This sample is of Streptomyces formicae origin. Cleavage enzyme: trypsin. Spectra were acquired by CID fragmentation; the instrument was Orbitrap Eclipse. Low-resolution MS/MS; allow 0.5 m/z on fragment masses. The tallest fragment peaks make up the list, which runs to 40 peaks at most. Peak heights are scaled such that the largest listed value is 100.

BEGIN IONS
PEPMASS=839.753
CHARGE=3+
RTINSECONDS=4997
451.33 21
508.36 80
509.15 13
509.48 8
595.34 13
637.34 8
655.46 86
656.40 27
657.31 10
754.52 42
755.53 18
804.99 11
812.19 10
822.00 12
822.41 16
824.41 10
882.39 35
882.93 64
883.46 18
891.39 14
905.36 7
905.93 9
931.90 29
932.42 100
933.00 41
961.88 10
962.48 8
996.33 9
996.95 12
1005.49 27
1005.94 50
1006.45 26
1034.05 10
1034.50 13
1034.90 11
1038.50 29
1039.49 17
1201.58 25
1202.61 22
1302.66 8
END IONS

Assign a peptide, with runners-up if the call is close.
#1 [TMTpro]-SDSPEAFYTC[Carbamidomethyl]SDVVFGK[TMTpro]: 99%

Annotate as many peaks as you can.
451.33 y_1; 508.36 y_2; 637.34 y_3-H2O; 655.46 y_3; 656.40 y_3 isotope; 754.52 y_4; 755.53 y_4 isotope; 804.99 y_11-H2O++; 882.39 b_13++; 891.39 b_6; 932.42 b_14++; 962.48 y_14++; 1005.49 b_15++; 1034.05 b_16++; 1038.50 b_7; 1039.49 b_7 isotope; 1201.58 b_8; 1202.61 b_8 isotope; 1302.66 b_9